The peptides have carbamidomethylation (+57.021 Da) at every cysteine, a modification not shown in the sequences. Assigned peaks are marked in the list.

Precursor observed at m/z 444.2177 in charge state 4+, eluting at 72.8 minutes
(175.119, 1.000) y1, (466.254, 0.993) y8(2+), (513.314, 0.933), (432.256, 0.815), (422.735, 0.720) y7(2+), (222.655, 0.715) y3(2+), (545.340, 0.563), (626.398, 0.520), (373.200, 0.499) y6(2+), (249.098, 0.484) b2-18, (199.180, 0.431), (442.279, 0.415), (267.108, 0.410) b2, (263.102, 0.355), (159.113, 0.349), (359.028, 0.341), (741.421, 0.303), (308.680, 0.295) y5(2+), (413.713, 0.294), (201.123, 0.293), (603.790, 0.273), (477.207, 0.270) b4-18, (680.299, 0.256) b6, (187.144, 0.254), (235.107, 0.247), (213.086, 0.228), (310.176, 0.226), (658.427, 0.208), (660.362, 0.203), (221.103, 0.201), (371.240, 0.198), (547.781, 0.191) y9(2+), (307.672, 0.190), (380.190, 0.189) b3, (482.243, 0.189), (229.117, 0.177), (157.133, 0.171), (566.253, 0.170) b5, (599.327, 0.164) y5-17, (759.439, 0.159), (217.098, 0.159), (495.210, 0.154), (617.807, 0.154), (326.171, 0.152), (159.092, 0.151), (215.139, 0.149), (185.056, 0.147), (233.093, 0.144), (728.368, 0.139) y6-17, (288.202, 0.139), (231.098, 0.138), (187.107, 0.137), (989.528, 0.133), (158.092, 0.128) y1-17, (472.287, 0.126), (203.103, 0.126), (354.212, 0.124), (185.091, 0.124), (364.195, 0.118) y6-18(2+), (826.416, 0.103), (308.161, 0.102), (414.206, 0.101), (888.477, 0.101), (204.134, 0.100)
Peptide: EHIDANYSVEGDLRR, 99%
Theoretical neutral mass: 1772.8442 Da
Mass error: -1.4 ppm
Explained intensity: 37%
Bond coverage: 10 of 14
Source protein: Small ribosomal subunit protein uS13 (rpsM, Q5LW34)
Protein's organism: Ruegeria pomeroyi
Observed mass: 1772.842 Da
Order taken from the database: E1-H2, D4-A5, G11-D12, L13-R14

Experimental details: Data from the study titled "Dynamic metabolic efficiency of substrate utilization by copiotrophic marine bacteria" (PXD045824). The study covers Alteromonas macleodii and Ruegeria pomeroyi DSS-3. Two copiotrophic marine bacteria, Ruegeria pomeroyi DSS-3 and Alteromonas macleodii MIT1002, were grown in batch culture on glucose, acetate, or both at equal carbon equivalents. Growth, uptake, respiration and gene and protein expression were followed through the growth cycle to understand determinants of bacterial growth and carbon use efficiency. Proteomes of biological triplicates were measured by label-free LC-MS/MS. Conditions of this sample: strain: DSS-3; material: cells; medium: glucose + acetate. enzyme=trypsin. Measurements were performed with Orbitrap Fusion as the instrument.